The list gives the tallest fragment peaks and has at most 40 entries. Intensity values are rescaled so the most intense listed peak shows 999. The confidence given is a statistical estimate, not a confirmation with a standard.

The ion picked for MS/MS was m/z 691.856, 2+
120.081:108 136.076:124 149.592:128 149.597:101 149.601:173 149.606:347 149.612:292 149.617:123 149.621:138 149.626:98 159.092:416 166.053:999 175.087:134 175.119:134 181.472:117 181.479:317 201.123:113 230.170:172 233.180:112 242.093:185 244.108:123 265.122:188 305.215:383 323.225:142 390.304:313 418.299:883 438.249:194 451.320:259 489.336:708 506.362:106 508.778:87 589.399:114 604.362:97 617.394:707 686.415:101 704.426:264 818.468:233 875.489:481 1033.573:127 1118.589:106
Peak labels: 166.053 -> y1 | 265.122 -> y2 | 418.299 -> b1 | 489.336 -> b2 | 617.394 -> b3 | 704.426 -> b4 | 818.468 -> b5 | 875.489 -> b6 | 1118.589 -> b8 | 201.123 -> y2-64 | 686.415 -> b4-18 | 390.304 -> a1 | 589.399 -> a3 | 244.108 -> int(GW) | 159.092 -> imm(W) | 305.215 -> cleaved tag
Peptide matches: {"[+304.2071]-LAQSNGWGVM[+15.9949]": "confident, 99%"}
Modified residues: a TMTpro tag on the N-terminus and oxidation on M10 | Elemental formula: C54[13C]7H96N14[15N]2O18S | Calculated monoisotopic mass: 1381.6985 Da | Explained intensity: 62% | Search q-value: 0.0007 | Termini: one end was not made by the enzyme

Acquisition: Species in the dataset: Homo sapiens and Mus musculus. The peptides result from digestion with trypsin. The measurements used Orbitrap Eclipse as the mass spectrometer and HCD for fragmentation.